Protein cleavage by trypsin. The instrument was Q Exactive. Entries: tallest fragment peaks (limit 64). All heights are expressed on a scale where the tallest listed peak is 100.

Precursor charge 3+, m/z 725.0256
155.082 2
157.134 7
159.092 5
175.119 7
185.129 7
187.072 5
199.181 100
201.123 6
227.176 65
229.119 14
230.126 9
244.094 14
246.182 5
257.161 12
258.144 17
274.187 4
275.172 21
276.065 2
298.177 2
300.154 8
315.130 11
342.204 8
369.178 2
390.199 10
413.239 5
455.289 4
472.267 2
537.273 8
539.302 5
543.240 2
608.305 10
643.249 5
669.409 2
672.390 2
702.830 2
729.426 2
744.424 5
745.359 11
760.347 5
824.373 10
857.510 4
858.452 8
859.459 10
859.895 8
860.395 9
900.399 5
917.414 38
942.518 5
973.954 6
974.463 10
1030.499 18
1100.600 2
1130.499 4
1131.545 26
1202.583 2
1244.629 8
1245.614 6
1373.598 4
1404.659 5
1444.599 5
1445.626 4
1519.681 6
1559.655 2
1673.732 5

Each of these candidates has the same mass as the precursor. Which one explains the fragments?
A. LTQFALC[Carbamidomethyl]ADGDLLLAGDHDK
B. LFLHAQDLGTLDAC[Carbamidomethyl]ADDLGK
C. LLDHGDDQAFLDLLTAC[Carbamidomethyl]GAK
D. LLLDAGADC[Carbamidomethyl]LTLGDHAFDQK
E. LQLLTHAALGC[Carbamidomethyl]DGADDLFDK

(D)
The b and y ion matches total 1 for A, 2 for B, 5 for C, 19 for D and 1 for E.

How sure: 0.99
Fragment ions:
- int. DA, 187.072
- a2+, 199.181
- int. LD-CO, 201.123
- b2+, 227.176
- int. LD, 229.119
- int. DQ, 244.094
- y2-H2O+, 257.161
- y2-NH3+, 258.144
- y2+, 275.172
- int. DC[Carbamidomethyl], 276.065
- int. LDA, 300.154
- int. DAGA, 315.130
- int. LLD, 342.204
- y3+, 390.199
- int. LLDA, 413.239
- b4+, 455.289
- y4+, 537.273
- y5+, 608.305
- y12++, 702.830
- y6+, 745.359
- y13++, 760.347
- y15++, 824.373
- y16++, 859.895
- y7+, 860.395
- y8+, 917.414
- y18++, 973.954
- y18++ 13C, 974.463
- y9+, 1030.499
- y10+, 1131.545
- y11+, 1244.629
- y12+, 1404.659
- y13+, 1519.681